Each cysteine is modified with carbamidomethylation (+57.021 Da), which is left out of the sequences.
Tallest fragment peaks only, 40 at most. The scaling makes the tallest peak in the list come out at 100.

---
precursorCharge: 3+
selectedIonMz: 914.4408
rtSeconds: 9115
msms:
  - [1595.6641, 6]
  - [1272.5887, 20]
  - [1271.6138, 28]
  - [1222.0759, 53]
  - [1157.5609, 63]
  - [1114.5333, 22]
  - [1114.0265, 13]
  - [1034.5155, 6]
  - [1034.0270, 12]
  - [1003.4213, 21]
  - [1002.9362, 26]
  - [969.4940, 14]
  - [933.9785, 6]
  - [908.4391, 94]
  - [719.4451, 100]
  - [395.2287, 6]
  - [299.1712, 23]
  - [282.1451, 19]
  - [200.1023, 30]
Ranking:
1. QAVESCEAFLEAERASEDPKVFTK, strong
Mods: only the fixed ones
Molecular formula: C118H185N31O42S
Calculated mass: 2740.3014 Da
Error: -0.3 ppm
Intensity explained: 94%
Bond coverage: 9 of 23
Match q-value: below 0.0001
From protein: OsmC family protein (yhfA, Q88QR3)
Protein's organism: Pseudomonas putida
Order taken from the database: Q1-A2, F9-D18, P19-V21, F22-K24
Fragment assignments: y6 = 719.4451; p-H2O+++ = 908.4391; y20++ = 1157.5609; y21++ = 1222.0759; b2 = 200.1023; y22++ = 1271.6138; b18-H2O++ = 1002.9362; b3 = 299.1712; y19++ isotope = 1114.5333; b18-NH3++ = 1003.4213; b3-NH3 = 282.1451; y17++ = 969.4940; y19++ = 1114.0265; y18++ = 1034.0270; y16++ = 933.9785; y3 = 395.2287

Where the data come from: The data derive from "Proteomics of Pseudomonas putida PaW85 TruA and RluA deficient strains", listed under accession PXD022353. This one is from Pseudomonas putida KT2440. Conditions of this sample: strain: PaW85 (KT2440 isogenic); material: whole cells; genotype: wild type; medium: M9 glucose + casamino acids; time: mid-log phase. Digestion enzyme: trypsin. These spectra were measured on LTQ Orbitrap XL.